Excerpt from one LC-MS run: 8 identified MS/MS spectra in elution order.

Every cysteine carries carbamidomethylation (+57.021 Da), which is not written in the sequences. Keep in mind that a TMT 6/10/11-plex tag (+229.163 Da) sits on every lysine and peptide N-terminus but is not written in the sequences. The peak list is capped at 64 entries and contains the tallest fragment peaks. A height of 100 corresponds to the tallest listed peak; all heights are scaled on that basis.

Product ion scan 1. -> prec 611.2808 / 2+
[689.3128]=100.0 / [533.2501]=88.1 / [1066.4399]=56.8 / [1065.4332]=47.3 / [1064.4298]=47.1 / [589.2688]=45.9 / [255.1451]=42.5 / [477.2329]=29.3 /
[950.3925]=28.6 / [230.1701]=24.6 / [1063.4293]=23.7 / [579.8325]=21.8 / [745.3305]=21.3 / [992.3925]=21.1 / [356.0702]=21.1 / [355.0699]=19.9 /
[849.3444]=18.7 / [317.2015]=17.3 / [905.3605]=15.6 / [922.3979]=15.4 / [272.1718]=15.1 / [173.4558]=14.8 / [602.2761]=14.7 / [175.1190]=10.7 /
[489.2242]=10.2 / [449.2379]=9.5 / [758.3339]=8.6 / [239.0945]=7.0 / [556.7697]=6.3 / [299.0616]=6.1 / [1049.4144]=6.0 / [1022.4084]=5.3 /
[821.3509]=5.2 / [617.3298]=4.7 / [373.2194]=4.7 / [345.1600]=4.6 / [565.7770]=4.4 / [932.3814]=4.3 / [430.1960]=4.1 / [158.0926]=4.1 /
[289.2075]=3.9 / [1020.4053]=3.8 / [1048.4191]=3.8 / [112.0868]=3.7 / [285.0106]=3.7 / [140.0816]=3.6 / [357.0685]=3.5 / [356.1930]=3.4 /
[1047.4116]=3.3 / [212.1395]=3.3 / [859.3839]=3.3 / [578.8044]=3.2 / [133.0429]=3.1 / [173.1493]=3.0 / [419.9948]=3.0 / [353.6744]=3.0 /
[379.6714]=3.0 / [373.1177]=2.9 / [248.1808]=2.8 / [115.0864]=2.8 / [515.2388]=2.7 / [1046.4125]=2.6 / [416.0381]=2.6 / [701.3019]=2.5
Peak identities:
ion	m/z
y1 +R	175.12
y2 +P	272.17
y3 +T	373.22
y4 +C	533.25
y6 +PD	745.33
y7 +C	905.36
b1 +S	317.20
b2 +C	477.23
b4 +PD	689.31
b5 +C	849.34
b6 +T	950.39
y1-NH3	158.09
y2-NH3	255.15
y3-NH3	356.19
y4-H2O	515.24
b6-H2O	932.38
a1	289.21
a2	449.24
a5	821.35
a6	922.40
precursor-H2O^2+	602.28
internal CPD	373.12
imm(R-NH3)	112.09
imm(C(cam))	133.04
intact tag	230.17
Likeliest peptide: SCPDCTPR (99%)
Mass error: -0.8 ppm; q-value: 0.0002

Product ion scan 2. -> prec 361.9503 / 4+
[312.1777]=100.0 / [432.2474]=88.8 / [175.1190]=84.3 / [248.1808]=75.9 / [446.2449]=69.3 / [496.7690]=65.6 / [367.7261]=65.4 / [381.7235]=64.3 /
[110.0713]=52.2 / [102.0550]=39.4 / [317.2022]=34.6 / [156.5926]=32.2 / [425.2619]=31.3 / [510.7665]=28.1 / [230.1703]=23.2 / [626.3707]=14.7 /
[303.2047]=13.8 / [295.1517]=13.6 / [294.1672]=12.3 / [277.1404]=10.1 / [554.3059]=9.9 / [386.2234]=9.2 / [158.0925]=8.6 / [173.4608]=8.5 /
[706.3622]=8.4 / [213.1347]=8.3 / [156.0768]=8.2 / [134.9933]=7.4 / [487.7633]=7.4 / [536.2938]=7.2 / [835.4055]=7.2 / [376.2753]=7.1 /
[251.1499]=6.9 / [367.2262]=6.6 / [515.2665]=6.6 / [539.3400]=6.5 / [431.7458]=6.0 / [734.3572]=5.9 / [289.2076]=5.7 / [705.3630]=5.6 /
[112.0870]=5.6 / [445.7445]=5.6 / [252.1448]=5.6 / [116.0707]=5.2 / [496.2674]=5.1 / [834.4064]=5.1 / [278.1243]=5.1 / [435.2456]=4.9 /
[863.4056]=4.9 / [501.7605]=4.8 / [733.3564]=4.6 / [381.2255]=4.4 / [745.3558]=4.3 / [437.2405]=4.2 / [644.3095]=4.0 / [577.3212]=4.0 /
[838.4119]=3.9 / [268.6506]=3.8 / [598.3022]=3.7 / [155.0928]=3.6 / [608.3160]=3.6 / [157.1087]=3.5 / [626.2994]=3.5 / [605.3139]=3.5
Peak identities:
ion	m/z
y1 +R	175.12
y2 +H	312.18
y2^2+	156.59
y3 +L	425.26
y3^2+	213.13
y4 +E	554.31
y1-H2O	157.11
y1-NH3	158.09
y2-H2O	294.17
y2-NH3	295.15
y4-H2O	536.29
y4-H2O^2+	268.65
imm(E)	102.06
imm(H)	110.07
imm(R-NH3)	112.09
intact tag	230.17
Likeliest peptide: NGETLFELHR (90%)
Mass error: +3.3 ppm; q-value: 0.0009

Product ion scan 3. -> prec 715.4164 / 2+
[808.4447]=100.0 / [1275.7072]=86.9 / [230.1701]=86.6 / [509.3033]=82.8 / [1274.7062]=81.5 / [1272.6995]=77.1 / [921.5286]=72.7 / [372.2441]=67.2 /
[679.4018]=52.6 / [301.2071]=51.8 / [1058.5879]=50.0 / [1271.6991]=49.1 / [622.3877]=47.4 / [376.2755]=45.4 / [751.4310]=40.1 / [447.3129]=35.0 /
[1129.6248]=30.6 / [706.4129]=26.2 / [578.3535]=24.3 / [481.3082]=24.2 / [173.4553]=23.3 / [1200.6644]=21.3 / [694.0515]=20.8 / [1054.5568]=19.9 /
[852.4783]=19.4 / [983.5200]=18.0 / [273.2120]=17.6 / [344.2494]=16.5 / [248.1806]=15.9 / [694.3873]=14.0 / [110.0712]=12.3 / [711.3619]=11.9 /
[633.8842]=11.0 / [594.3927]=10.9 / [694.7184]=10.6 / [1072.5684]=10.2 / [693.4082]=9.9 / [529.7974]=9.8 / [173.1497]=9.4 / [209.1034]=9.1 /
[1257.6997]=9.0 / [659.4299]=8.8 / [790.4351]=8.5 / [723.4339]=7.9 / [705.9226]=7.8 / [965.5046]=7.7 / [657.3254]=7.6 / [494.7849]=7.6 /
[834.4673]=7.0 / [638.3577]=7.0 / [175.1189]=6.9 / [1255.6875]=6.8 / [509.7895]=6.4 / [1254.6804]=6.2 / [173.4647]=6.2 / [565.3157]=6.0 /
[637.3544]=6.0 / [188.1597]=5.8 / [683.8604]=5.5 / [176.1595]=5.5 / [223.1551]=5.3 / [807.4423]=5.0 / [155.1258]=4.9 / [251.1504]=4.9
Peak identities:
ion	m/z
y1 +K	376.28
y2 +A	447.31
y3 +M	578.35
y4 +T	679.40
y5 +E	808.44
y6 +I	921.53
y7 +H	1058.59
y7^2+	529.80
y8 +A	1129.62
y8^2+	565.32
b1 +A	301.21
b2 +A	372.24
b3 +H	509.30
b4 +I	622.39
b5 +E	751.43
b6 +T	852.48
b7 +M	983.52
b8 +A	1054.56
y5-H2O	790.44
b6-H2O	834.47
b7-H2O	965.50
a1	273.21
a2	344.25
a3	481.31
a4	594.39
a5	723.43
precursor-H2O^2+	706.41
internal AH	209.10
internal HI-CO	223.16
internal HI	251.15
imm(H)	110.07
intact tag	230.17
Likeliest peptide: AAHIETMAK (99%)
Mass error: +1.2 ppm; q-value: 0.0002

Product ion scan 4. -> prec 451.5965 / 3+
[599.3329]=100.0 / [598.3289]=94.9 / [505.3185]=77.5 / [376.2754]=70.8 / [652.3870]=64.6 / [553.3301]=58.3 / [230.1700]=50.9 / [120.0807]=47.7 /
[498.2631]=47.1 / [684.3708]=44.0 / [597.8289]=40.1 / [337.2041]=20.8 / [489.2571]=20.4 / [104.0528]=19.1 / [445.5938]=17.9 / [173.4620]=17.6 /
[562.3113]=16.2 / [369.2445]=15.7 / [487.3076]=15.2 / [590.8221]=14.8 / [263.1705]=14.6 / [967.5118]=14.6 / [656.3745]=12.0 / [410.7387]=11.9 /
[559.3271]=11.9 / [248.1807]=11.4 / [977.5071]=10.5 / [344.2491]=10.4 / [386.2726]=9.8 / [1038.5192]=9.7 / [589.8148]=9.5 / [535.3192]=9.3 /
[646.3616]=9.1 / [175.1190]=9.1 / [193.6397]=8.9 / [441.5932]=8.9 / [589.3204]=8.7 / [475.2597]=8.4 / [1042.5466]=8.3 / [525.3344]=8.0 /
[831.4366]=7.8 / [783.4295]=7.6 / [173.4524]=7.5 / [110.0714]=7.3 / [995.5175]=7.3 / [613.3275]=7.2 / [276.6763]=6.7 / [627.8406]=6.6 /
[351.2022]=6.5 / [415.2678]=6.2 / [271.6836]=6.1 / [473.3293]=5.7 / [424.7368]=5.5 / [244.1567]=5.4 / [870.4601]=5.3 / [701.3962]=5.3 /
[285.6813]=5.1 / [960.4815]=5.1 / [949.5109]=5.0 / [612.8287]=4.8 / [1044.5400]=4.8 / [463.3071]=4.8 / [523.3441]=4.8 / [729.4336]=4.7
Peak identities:
ion	m/z
y1 +K	376.28
y2 +E	505.32
y3 +F	652.39
y4 +M	783.43
y5 +S	870.46
y6 +P	967.51
b1 +R	386.27
b1^2+	193.64
b3^2+ +PS	285.68
b4 +M	701.40
b4^2+	351.20
b5^2+ +F	424.74
b6 +E	977.51
b6^2+	489.26
y2-H2O	487.31
y2-H2O^2+	244.16
y6-H2O^2+	475.26
b3-NH3	553.33
b3-H2O^2+	276.68
b4-NH3	684.37
b5-NH3	831.44
b6-NH3	960.48
a6	949.51
precursor-H2O^3+	445.59
imm(M)	104.05
imm(F)	120.08
intact tag	230.17
Likeliest peptide: RPSMFEK (99%)
Mass error: -0.8 ppm; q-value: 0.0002

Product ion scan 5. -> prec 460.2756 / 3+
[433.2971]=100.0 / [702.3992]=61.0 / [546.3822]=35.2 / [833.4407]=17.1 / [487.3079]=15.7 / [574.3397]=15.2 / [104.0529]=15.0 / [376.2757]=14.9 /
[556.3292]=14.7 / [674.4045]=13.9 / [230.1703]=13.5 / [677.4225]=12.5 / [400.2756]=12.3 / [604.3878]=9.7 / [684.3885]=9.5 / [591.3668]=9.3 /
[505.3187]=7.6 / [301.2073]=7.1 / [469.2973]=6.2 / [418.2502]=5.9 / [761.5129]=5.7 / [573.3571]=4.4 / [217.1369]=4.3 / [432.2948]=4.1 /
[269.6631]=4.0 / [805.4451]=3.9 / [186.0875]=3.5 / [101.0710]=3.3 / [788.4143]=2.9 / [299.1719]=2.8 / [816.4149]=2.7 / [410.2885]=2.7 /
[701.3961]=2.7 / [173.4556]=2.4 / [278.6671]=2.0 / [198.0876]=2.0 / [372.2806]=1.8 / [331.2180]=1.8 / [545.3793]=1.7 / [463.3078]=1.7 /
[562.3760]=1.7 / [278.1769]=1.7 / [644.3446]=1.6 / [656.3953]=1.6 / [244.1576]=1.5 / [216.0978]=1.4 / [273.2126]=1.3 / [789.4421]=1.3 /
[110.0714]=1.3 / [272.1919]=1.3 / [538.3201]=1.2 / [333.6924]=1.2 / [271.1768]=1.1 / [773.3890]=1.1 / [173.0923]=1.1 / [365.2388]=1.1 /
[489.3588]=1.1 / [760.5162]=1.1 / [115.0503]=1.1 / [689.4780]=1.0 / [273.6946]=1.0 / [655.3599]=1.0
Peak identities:
ion	m/z
y1 +K	376.28
y2 +G	433.30
y3 +I	546.38
y3^2+	273.69
y4 +M	677.42
b1 +A	301.21
b2 +V	400.28
b3 +S	487.31
b4 +S	574.34
b5 +Q	702.40
b6 +M	833.44
b3-H2O	469.30
b4-H2O	556.33
b5-H2O	684.39
b6-NH3	816.41
a1	273.21
a2	372.28
a5	674.40
a6	805.45
internal SQ-H2O	198.09
internal SQ	216.10
imm(Q)	101.07
imm(M)	104.05
intact tag	230.17
Likeliest peptide: AVSSQMIGK (99%)
Mass error: -0.4 ppm; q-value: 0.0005

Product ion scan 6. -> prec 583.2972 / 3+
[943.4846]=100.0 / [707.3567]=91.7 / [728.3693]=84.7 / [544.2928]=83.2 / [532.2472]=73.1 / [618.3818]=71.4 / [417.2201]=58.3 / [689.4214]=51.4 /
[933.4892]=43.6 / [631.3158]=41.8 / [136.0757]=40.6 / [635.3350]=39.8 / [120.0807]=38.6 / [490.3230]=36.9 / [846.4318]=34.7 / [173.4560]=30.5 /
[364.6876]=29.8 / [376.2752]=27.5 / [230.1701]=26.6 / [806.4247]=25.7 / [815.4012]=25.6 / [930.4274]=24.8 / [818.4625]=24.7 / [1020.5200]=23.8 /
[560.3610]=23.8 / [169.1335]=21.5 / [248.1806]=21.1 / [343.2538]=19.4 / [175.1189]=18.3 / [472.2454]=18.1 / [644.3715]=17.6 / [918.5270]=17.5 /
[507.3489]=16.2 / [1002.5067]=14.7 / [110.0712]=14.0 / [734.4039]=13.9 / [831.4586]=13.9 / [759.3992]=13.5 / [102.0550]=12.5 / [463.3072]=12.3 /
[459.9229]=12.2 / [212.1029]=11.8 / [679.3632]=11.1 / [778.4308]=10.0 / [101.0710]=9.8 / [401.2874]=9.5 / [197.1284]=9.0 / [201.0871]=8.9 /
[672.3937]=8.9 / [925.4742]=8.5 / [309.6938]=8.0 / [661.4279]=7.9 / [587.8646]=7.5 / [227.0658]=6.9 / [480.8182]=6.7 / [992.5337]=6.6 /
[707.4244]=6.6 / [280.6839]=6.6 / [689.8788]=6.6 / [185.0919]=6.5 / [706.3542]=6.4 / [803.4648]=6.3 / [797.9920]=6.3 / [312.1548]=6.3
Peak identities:
ion	m/z
y1 +R	175.12
y4 +GQG	417.22
y5 +D	532.25
y6 +V	631.32
y7 +P	728.37
y7^2+	364.69
y8 +S	815.40
y9 +D	930.43
b1 +L	343.25
b2 +F	490.32
b3 +Q	618.38
b4 +A	689.42
b5 +E	818.46
b6 +D	933.49
b7 +S	1020.52
b4-NH3	672.39
b7-H2O	1002.51
a4	661.43
internal PV-CO	169.13
internal SP	185.09
internal PV	197.13
internal AE	201.09
internal PVD	312.15
imm(Q)	101.07
imm(E)	102.06
imm(F)	120.08
intact tag	230.17
Likeliest peptide: LFQAEDSPVDGQGR (99%)
Mass error: -2.4 ppm; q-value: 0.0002
Probably co-isolated: QADYVPSDQDLLR [z=3] - y3 401.29, b3 544.29, y5 644.37, b4 707.36, y6 759.40, b5 806.42, y7 846.43, y8 943.48

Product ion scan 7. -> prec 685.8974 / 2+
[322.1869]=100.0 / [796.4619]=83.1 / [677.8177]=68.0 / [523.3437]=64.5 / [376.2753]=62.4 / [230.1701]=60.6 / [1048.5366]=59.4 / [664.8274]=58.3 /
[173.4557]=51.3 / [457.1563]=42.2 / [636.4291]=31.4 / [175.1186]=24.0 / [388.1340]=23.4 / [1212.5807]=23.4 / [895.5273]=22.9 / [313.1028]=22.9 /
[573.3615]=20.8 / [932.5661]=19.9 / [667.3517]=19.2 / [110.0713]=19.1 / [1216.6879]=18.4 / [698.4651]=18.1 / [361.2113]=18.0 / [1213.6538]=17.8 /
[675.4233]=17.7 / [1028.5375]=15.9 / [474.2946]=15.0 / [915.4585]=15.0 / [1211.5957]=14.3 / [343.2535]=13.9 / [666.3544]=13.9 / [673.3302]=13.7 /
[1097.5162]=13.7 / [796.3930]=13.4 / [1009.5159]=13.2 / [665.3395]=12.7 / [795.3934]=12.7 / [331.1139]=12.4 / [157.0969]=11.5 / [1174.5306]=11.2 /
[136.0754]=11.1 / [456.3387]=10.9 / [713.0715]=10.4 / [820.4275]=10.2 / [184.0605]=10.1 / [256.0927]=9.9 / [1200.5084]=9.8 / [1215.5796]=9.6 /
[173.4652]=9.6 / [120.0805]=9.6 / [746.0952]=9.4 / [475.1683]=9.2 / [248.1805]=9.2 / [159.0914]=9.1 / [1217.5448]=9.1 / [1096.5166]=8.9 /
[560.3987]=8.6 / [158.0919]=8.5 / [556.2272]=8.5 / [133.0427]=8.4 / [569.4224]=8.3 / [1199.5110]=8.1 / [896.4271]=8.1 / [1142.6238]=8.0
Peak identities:
ion	m/z
y1 +R	175.12
y5	673.33
y7 +IE	915.46
y8 +I	1028.54
b1 +L	343.25
b2 +I	456.34
b3 +I	569.42
b4 +E	698.47
b6 +YA	932.57
y1-NH3	158.09
imm(Y)	136.08
intact tag	230.17
Likeliest peptide: LIIEYAYTR (90%)
Mass error: -0.4 ppm; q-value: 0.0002

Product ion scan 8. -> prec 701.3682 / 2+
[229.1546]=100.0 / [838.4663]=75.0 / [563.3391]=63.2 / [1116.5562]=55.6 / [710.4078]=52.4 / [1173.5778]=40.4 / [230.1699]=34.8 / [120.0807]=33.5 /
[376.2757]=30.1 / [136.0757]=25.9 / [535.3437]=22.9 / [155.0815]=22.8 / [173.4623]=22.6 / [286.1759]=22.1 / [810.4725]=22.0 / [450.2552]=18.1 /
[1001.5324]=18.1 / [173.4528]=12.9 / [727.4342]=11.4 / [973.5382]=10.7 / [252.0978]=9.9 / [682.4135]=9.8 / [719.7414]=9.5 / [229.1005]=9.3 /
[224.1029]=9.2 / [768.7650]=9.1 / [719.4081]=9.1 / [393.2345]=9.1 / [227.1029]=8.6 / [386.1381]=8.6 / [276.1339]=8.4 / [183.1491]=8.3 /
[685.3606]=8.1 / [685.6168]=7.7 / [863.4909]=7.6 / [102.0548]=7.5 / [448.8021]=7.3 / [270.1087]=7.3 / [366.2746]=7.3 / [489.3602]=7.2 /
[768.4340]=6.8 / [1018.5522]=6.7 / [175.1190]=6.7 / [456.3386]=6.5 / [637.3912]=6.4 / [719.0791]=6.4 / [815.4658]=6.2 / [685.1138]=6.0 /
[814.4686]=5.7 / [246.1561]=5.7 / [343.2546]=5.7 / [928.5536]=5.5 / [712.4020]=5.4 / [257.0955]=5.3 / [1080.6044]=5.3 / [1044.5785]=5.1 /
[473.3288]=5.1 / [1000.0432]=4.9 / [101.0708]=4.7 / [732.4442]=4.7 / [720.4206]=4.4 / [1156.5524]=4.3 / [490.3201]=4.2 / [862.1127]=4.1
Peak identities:
ion	m/z
y2 +PL	229.15
y3 +G	286.18
b1 +Y	393.23
b2 +G	450.26
b3 +I	563.34
b4 +F	710.41
b5 +Q	838.47
b6 +Y	1001.53
b7 +D	1116.56
b8 +G	1173.58
b8-NH3	1156.55
a3	535.34
a4	682.41
a5	810.47
a6	973.54
internal GP	155.08
internal DGP	270.11
internal FQ	276.13
imm(Q)	101.07
imm(F)	120.08
imm(Y)	136.08
intact tag	230.17
Likeliest peptide: YGIFQYDGPL (99%)
Mass error: +2.8 ppm; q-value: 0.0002

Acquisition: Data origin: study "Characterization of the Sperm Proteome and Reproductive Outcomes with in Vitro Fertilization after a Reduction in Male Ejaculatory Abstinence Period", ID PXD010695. The sample comes from Homo sapiens. Conditions of this sample: material: sperm from semen; clinical group: normal. Digestion of the proteins employed trypsin. The spectra come from Orbitrap Fusion, and fragmentation was by HCD.